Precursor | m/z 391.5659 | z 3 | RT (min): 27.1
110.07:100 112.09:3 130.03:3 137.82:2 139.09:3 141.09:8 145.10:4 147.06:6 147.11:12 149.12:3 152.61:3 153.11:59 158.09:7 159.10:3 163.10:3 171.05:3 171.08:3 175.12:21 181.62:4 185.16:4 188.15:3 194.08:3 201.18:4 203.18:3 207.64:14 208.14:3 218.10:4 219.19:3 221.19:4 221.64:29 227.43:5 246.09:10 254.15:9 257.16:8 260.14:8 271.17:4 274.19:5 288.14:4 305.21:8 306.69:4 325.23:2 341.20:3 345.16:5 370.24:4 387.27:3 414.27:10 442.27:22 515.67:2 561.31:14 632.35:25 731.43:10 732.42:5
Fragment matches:
m/z 175.12: y1
m/z 274.19: y2
m/z 387.27: y3
m/z 561.31: y4
m/z 632.35: y5
m/z 731.43: y6
m/z 442.27: b1
m/z 221.64: b1++
m/z 271.17: b2++
m/z 306.69: b3++
m/z 158.09: y1-NH3
m/z 257.16: y2-NH3
m/z 370.24: y3-NH3
m/z 414.27: a1
m/z 218.10: int AC(pam)-CO
m/z 246.09: int AC(pam)
m/z 260.14: int C(pam)L-CO
m/z 288.14: int C(pam)L
m/z 110.07: imm(H)
m/z 112.09: imm(R-NH3)
Rank 1: (itraq8)-HVAC(pam)LVR
Estimated confidence: 90%
Alternatives: none
Modifications: an iTRAQ 8-plex tag on the N-terminus and propionamide on C4
Mass error: -3.7 ppm
Share of listed intensity explained: 60%
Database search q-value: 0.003
From protein: Protein scribble homolog (SCRIB, A0A452F8T4)
Residues: 847-853
Taxon: Capra hircus

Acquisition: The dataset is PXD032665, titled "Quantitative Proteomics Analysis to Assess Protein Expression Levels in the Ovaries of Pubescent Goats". The analysed material came from Capra hircus. Conditions of this sample: strain: Anhui white goat; material: ovary; itraq mix: prepubertal and pubertal ovaries. Cleaved with trypsin. Instrument: Q Exactive HF.